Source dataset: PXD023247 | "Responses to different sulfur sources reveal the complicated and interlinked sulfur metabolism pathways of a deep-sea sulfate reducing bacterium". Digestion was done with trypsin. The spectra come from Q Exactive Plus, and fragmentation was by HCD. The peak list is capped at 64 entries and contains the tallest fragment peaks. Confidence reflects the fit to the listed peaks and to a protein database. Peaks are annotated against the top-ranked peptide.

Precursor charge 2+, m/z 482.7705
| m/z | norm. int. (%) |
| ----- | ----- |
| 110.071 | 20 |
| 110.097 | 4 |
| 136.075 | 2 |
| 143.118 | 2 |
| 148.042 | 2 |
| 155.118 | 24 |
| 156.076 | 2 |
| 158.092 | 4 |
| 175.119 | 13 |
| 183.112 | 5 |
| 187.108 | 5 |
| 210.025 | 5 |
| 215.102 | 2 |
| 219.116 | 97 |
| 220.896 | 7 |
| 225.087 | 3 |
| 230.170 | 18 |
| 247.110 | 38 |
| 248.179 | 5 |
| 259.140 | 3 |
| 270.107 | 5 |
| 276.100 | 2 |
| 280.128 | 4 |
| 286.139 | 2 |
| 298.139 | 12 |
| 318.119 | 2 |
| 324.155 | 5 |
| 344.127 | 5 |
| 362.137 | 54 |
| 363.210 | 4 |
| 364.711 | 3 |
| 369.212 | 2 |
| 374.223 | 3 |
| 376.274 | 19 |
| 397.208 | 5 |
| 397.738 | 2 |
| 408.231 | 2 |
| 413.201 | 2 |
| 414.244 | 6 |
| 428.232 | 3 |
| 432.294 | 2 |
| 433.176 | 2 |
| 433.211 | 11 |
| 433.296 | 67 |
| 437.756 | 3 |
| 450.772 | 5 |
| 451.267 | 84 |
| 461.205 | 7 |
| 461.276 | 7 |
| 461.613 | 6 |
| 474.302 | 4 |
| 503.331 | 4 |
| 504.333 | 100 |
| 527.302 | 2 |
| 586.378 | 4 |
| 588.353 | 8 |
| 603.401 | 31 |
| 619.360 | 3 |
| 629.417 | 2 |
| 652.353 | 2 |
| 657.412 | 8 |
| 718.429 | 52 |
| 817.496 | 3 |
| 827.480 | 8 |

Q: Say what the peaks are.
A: {"376.274": "y1", "433.296": "y2", "504.333": "y3", "603.401": "y4", "718.429": "y5", "817.496": "y6", "247.110": "b2", "362.137": "b3", "461.205": "b4", "586.378": "y4-NH3", "183.112": "b2-CH4SO", "298.139": "b3-CH4SO", "344.127": "b3-H2O", "397.208": "b4-CH4SO", "219.116": "a2", "433.211": "a4", "450.772": "p-CH4SO²⁺", "187.108": "int. VD-CO", "215.102": "int. VD", "286.139": "int. DVA", "230.170": "tag ion"}

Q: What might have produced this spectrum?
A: M[+15.9949]VDVAGK[+229.1629] (99%)

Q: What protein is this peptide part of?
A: Cyclic pyranopterin monophosphate synthase (moaC, A0A6P1ZH41), residues 15 to 21.